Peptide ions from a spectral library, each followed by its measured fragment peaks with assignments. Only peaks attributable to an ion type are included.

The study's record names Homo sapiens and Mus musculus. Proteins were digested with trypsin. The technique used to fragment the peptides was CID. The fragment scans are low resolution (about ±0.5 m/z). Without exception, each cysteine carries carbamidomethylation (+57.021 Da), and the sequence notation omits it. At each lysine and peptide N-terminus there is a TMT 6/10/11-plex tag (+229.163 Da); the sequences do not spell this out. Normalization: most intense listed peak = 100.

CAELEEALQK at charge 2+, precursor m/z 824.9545
376.2 (50) <y1>
390.2 (31) <b1>
433.2 (20) <a2>
461.2 (22) <b2>
504.3 (44) <y2>
590.2 (75) <b3>
617.3 (35) <y3>
703.2 (41) <b4>
816.0 (100) <precursor-H2O^2>
832.3 (25) <b5>
833.3 (16) <b5 13C>
946.6 (41) <y6>
961.4 (52) <b6>
962.5 (25) <b6 13C>
1032.3 (51) <b7>
1059.5 (40) <y7>
1060.6 (17) <y7 13C>
1145.5 (37) <b8>
1146.5 (17) <b8 13C>
1188.6 (26) <y8>
1259.5 (32) <y9>
1260.6 (17) <y9 13C>
1273.4 (33) <b9>
1274.3 (20) <b9 13C>
P(correct): 0.99

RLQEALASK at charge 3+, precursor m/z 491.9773
314.1 (8) <b3^2>
376.2 (33) <y1>
377.3 (9) <y1 13C>
378.9 (77) <b4^2>
414.4 (70) <b5^2>
463.2 (81) <y2>
464.3 (23) <y2 13C>
471.0 (100) <b6^2>
486.2 (65) <precursor-H2O^3>
506.5 (43) <b7^2>
534.3 (79) <y3>
535.4 (25) <y3 13C>
549.7 (9) <b8^2>
647.5 (30) <y4>
718.5 (25) <y5>
739.4 (9) <b4-NH3>
827.4 (11) <b5>
P(correct): 0.99

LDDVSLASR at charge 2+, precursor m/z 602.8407
343.2 (11) <b1>
458.2 (33) <b2>
533.3 (8) <y5>
573.2 (100) <b3>
593.9 (45) <precursor-H2O^2>
614.2 (6) <y6-H2O>
632.3 (92) <y6>
633.5 (16) <y6 13C>
672.2 (6) <b4>
741.3 (8) <b5-H2O>
747.4 (28) <y7>
748.4 (9) <y7 13C>
759.4 (11) <b5>
862.3 (13) <y8>
872.3 (7) <b6>
943.4 (15) <b7>
P(correct): 0.99